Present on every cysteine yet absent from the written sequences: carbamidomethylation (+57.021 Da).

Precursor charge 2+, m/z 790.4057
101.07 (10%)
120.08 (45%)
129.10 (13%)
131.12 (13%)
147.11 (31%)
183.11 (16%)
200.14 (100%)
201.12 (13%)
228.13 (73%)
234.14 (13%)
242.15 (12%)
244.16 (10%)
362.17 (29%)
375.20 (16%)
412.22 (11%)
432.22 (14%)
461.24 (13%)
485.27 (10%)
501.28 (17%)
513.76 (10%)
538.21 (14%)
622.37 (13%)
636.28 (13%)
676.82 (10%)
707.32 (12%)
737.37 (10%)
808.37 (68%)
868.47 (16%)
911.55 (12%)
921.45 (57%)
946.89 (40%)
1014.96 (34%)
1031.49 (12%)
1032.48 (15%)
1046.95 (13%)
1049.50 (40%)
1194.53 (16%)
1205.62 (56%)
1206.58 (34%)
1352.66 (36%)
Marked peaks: y1 +K = 147.11; y2 +S = 234.14; y6 = 636.28; y7 +A = 707.32; y8 +T = 808.37; y9 +L = 921.45; y9++ = 461.24; y10 +Q = 1049.50; y12 +GV = 1205.62; y13 +F = 1352.66; b2 +NI = 228.13; b3 +F = 375.20; b4 +G = 432.22; y1-H2O = 129.10; y10-H2O = 1031.49; y10-NH3 = 1032.48; a2 = 200.14; int. QL = 242.15; imm(Q) = 101.07; imm(F) = 120.08
Peptide call: NIFGVQLTASGEESK, probability 0.99
Formula: C68H110N18O25
Share of listed intensity explained: 66%
Species: Homo sapiens
Measured neutral mass: 1578.797 Da

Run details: Sample origin: Homo sapiens. Sample details: material: colorectal tissue, microdissected cells (FFPE); clinical group: adenoma. Enzyme: trypsin. Fragmentation mode: HCD.